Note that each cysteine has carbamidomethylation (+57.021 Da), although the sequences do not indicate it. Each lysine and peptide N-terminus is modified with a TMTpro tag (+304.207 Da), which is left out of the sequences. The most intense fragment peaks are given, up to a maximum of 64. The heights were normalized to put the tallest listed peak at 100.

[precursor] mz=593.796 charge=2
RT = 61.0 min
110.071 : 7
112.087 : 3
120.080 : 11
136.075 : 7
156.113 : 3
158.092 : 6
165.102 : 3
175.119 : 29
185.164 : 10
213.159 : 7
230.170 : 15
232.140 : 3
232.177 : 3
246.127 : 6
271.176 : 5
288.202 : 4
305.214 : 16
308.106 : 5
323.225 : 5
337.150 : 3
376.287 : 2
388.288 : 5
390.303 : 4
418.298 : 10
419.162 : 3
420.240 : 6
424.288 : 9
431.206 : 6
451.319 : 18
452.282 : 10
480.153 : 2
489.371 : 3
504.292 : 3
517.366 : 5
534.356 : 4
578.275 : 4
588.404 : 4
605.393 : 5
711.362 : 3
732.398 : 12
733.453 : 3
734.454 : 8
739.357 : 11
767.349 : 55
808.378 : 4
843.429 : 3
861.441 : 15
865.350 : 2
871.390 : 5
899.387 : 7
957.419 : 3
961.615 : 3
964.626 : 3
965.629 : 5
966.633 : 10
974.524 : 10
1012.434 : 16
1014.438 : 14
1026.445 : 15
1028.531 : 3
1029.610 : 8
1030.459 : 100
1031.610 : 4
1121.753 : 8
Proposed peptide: DGDFCIR
Confidence: good, 95%
Molecular formula: C44[13C]7H80N12[15N]2O16S | Share of listed intensity explained: 29% | Neutral mass: 1185.577 Da
Peak labels: [(175.119, "y1"), (288.202, "y2"), (767.349, "y6"), (420.240, "b1"), (739.357, "b4"), (899.387, "b5"), (158.092, "y1-17"), (271.176, "y2-17"), (431.206, "y3-17"), (578.275, "y4-17"), (711.362, "a4"), (871.390, "a5"), (480.153, "internal GDFC"), (112.087, "Imm-R-17"), (120.080, "Imm-F"), (305.214, "whole tag")]

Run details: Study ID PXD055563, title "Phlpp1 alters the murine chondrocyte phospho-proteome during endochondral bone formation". The sample material stems from Mus musculus. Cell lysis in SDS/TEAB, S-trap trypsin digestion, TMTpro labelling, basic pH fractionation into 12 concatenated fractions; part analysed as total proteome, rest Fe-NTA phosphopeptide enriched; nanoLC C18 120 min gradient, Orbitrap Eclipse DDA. Experimental condition: material: chondrocytes; extract: total protein (unenriched); fraction: 05. Enzyme: trypsin.